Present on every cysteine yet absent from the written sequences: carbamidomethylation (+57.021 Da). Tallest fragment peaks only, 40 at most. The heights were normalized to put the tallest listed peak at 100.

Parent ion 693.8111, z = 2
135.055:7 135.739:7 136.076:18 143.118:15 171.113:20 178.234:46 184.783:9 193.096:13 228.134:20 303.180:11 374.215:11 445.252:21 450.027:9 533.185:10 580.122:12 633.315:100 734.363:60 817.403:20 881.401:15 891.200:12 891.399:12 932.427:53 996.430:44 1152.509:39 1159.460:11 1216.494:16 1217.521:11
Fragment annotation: [(136.076, "immonium Y"), (143.118, "a2"), (171.113, "b2"), (228.134, "b3"), (303.180, "y2"), (374.215, "y3"), (445.252, "y4"), (633.315, "y6"), (734.363, "y7"), (817.403, "y8-64"), (881.401, "y8"), (932.427, "y9-64"), (996.430, "y9"), (1152.509, "y11-64"), (1216.494, "y11")]
Rank 1: VAGYDM(+15.99)TGMAAQR
Match probability: 99%
PTMs: oxidation on M6
Molecular formula: C56H91N17O20S2
Calculated mass: 1385.6068 Da
Bonds covered: 9 of 12
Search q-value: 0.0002
From protein: Sterol carrier protein 2 (LOC113497353, A0A7E5VWG5)
Position in protein: 264-276
Organism: Trichoplusia ni
Precursor neutral mass: 1385.608 Da

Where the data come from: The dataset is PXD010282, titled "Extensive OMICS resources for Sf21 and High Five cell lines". Species listed for the study: Spodoptera frugiperda and Trichoplusia ni. Sample conditions: strain: High Five; material: cells; extract: tryptic peptides, high pH reversed-phase prefractionated; method: MaxQuant Andromeda peak list, HCD FTMS. Proteolytic enzyme: trypsin. The software merged each recognised isotope cluster into one peak at charge 1.